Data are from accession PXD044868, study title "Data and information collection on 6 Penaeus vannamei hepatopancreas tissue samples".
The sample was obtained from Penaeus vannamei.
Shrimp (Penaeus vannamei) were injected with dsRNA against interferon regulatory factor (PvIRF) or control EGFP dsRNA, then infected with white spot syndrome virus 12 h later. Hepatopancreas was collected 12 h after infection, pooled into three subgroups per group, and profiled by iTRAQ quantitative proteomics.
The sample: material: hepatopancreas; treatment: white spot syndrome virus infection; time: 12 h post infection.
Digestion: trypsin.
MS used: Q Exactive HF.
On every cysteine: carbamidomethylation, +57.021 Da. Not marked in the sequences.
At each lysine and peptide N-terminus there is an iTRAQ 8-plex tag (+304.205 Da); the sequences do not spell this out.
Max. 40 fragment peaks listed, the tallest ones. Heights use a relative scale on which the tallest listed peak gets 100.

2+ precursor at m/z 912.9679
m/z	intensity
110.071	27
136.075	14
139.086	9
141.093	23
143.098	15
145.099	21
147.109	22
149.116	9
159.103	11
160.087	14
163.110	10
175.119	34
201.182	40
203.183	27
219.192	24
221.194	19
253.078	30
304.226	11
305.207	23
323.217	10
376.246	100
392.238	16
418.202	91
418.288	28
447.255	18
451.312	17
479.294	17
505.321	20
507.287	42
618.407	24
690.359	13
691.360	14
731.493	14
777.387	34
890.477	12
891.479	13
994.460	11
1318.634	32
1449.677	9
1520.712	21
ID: AMPNLGISFGN[+0.9840]NER, probability 60%
Precursor neutral mass: 1823.921 Da
Assigned peaks:
110.071	27	unknown
136.075	14	unknown
139.086	9	unknown
141.093	23	unknown
143.098	15	unknown
145.099	21	unknown
147.109	22	unknown
149.116	9	unknown
159.103	11	unknown
160.087	14	unknown
163.110	10	unknown
175.119	34	y1
201.182	40	unknown
203.183	27	unknown
219.192	24	unknown
221.194	19	unknown
253.078	30	unknown
304.226	11	unknown
305.207	23	unknown
323.217	10	unknown
376.246	100	b1
392.238	16	unknown
418.202	91	y3
418.288	28	unknown
447.255	18	unknown
451.312	17	unknown
479.294	17	a2
505.321	20	unknown
507.287	42	b2
618.407	24	unknown
690.359	13	unknown
691.360	14	unknown
731.493	14	unknown
777.387	34	unknown
890.477	12	unknown
891.479	13	unknown
994.460	11	y9
1318.634	32	y12
1449.677	9	y13
1520.712	21	unknown